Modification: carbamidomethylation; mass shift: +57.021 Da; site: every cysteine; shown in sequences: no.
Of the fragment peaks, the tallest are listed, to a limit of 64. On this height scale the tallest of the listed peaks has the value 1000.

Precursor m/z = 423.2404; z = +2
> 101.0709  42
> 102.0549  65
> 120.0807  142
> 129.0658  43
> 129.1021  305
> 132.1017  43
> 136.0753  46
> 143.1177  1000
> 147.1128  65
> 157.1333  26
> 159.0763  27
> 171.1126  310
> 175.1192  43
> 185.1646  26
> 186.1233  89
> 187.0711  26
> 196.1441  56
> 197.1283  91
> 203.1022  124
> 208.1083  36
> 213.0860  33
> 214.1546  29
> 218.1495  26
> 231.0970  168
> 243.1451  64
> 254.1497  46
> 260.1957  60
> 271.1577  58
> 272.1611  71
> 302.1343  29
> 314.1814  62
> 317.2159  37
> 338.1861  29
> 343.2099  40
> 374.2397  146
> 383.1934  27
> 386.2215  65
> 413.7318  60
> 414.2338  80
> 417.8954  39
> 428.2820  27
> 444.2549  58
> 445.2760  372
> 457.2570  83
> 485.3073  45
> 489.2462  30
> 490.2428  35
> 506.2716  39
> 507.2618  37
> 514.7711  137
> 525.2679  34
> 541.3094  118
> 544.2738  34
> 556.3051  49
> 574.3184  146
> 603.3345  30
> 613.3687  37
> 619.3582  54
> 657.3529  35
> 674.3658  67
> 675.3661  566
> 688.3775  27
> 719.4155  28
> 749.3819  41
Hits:
1) GITEAGGKL (confidence 0.65)
2) GITEAGGKI (confidence 0.30)
These differ only by I and L, which have the same mass.
Interpreted peaks (first sequence):
| m/z | ion |
|---|---|
| 132.1017 | y1 +L |
| 260.1957 | y2 +K |
| 317.2159 | y3 +G |
| 374.2397 | y4 +G |
| 445.2760 | y5 +A |
| 574.3184 | y6 +E |
| 675.3661 | y7 +T |
| 338.1861 | y7++ |
| 171.1126 | b2 +GI |
| 272.1611 | b3 +T |
| 556.3051 | y6-H2O |
| 657.3529 | y7-H2O |
| 254.1497 | b3-H2O |
| 383.1934 | b4-H2O |
| 143.1177 | a2 |
| 414.2338 | p-H2O++ |
| 101.0709 | internal-AG-CO |
| 129.0658 | internal-AG |
| 186.1233 | internal-GK |
| 203.1022 | internal-TE-CO |
| 213.0860 | internal-TE-H2O |
| 231.0970 | internal-TE |
| 243.1451 | internal-GGK |
| 302.1343 | internal-TEA |
| 314.1814 | internal-AGGK |
| 102.0549 | Imm-E |

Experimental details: Digestion protease: trypsin. The mass spectrometer used was Orbitrap Exploris 480, with HCD as the fragmentation method.